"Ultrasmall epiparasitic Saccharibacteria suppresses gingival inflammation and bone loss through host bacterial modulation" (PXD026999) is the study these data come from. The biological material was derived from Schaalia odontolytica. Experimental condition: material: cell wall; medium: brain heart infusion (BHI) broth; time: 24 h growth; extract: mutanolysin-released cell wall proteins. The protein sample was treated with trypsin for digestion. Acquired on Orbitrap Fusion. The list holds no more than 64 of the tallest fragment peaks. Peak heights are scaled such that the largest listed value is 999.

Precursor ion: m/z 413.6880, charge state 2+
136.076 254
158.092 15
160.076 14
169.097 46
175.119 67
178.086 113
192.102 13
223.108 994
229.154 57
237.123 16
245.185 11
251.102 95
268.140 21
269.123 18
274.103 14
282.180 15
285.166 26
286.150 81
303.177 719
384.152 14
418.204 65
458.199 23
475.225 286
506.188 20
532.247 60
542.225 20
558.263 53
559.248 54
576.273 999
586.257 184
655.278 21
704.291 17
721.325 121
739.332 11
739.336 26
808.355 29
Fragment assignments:
y1 +R 175.119
y2 +Q 303.177
y3 +D 418.204
y4 +G 475.225
y5 +T 576.273
y6 +Y 739.336
b2 +SY 251.102
y1-NH3 158.092
y2-H2O 285.166
y2-NH3 286.150
y4-NH3 458.199
y5-H2O 558.263
y5-NH3 559.248
y6-H2O 721.325
b5-H2O 506.188
a2 223.108
int(TGD) 274.103
Imm-Y 136.076
Ranking:
#1 SYTGDQR: very strong, 99%
Modified residues: none
Precursor mass error: -0.3 ppm
Stretches of unproven order: none